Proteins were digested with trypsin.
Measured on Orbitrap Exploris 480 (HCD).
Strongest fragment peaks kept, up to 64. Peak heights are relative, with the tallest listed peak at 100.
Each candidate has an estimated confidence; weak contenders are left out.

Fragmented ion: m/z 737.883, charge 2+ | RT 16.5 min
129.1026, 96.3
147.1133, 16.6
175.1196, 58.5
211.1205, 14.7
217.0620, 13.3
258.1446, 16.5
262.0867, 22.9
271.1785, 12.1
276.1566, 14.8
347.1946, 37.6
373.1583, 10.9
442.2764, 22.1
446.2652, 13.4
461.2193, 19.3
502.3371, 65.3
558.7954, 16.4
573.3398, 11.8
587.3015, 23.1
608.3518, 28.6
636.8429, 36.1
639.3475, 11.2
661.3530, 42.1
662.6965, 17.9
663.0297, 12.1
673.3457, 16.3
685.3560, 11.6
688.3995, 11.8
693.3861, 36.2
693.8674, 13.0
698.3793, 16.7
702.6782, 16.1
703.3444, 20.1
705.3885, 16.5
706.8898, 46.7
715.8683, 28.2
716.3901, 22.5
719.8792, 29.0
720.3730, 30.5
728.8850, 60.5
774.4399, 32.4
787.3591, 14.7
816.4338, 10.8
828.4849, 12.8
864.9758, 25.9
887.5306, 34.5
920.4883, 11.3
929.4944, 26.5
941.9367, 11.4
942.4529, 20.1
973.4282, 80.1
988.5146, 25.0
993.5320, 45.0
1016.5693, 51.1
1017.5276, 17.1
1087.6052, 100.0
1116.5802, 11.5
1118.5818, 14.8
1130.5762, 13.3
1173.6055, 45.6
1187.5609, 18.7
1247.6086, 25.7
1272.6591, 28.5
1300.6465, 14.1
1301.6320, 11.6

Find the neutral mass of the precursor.
It is 1473.751 Da, since (m/z − 1.00728) × 2 gives that value.

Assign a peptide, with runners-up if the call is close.
- ARETAEEADTLIR: 99%

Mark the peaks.
| m/z | ion |
|---|---|
| 175.1196 | y1+ |
| 211.1205 | b2-NH3+ |
| 271.1785 | y2-NH3+ |
| 502.3371 | y4+ |
| 688.3995 | y6+ |
| 787.3591 | b7+ |
| 973.4282 | b9+ |
| 1017.5276 | y9+ |
| 1118.5818 | y10+ |
| 1187.5609 | b11+ |
| 1247.6086 | y11+ |
| 1300.6465 | b12+ |

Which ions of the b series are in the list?
b7, b9, b11 and b12.

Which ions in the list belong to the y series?
y1, y4, y6, y9, y10 and y11.